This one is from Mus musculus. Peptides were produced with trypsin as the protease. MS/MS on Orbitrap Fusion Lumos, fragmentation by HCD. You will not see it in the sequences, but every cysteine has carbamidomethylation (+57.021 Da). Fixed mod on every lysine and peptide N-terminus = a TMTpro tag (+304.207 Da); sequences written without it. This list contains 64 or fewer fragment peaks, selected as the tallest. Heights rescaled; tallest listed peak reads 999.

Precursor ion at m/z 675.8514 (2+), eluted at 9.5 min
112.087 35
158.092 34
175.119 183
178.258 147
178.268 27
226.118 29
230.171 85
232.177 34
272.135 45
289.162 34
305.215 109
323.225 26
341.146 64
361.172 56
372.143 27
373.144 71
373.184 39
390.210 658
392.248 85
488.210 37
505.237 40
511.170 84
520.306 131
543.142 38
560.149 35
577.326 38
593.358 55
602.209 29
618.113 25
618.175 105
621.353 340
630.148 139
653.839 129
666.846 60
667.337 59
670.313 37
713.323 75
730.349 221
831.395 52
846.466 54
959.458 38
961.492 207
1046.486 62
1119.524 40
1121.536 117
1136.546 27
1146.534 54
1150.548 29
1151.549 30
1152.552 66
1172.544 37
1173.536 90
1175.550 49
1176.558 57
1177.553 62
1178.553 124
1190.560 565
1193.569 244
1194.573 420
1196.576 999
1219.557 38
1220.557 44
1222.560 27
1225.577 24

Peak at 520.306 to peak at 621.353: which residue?
That is a gap of 101.047, so it matches threonine (T) (residue mass 101.048).

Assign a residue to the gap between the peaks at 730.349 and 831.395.
Taking the difference yields 101.046, in agreement with threonine (T), residue mass 101.048.

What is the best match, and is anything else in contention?
- SQTPQDTNR [almost certain, 99%]

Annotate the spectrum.
y3 at 390.210, b3 at 621.353, y6 at 730.349, b6 at 961.492, y1 at 175.119, b2 at 520.306, intact tag at 305.215, b1 at 392.248, y6-NH3 at 713.323, int(PQD) at 341.146, parent-H2O++ at 666.846, parent-NH3++ at 667.337, a3 at 593.358, b5 at 846.466, y7 at 831.395, y2-NH3 at 272.135, y4 at 505.237, y3-NH3 at 373.184, y8 at 959.458, y4-NH3 at 488.210, immonium R-NH3 at 112.087, y2 at 289.162, y1-NH3 at 158.092

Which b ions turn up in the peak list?
b1, b2, b3, b5 and b6.

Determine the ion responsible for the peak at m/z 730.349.
It is y6 at m/z 730.349: the last 6 residues (PQDTNR), charge 1+.